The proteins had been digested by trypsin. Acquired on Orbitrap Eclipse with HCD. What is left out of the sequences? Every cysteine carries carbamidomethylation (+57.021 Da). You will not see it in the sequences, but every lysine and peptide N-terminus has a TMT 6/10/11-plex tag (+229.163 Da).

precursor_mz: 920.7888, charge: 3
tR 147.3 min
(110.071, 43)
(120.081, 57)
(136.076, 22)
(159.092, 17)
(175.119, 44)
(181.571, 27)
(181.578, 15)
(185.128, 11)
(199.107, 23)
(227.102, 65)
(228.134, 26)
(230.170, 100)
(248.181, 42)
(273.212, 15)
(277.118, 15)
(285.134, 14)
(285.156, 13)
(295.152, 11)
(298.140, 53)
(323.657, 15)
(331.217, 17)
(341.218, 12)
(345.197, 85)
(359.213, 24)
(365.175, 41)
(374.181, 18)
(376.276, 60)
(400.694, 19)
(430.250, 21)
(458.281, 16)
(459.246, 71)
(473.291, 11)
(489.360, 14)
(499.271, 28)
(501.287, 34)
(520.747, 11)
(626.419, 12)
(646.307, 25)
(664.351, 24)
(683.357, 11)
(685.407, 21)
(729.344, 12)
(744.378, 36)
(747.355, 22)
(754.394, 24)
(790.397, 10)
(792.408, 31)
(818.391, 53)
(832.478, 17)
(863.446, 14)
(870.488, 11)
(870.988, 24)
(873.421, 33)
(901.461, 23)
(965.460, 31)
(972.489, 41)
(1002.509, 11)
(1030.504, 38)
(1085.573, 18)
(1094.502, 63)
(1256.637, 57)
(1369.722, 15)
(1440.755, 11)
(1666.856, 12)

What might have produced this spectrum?
1) DPGM(+15.99)TAFEPEALGNLVEGLDFHR (prob. 0.98)

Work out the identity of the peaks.
y1 175.119 | y3 459.246 | y6 744.378 | y7 873.421 | y8 972.489 | y9 1085.573 | y11 1256.637 | y12 1369.722 | y13 1440.755 | y15 1666.856 | b1 345.197 | b3 499.271 | b4 646.307 | b5 747.355 | b6 818.391 | b7 965.460 | b8 1094.502 | y2-NH3 295.152 | b5-CH4SO 683.357 | b5-H2O 729.344 | b6-CH4SO 754.394 | b7-CH4SO 901.461 | b8-CH4SO 1030.504 | a6 790.397 | internal-AL 185.128 | internal-EP-CO 199.107 | internal-EP 227.102 | internal-NL 228.134 | internal-FE 277.118 | internal-FH 285.134 | internal-LGN 285.156 | internal-PEA 298.140 | imm. H 110.071 | imm. F 120.081 | cleaved tag 230.170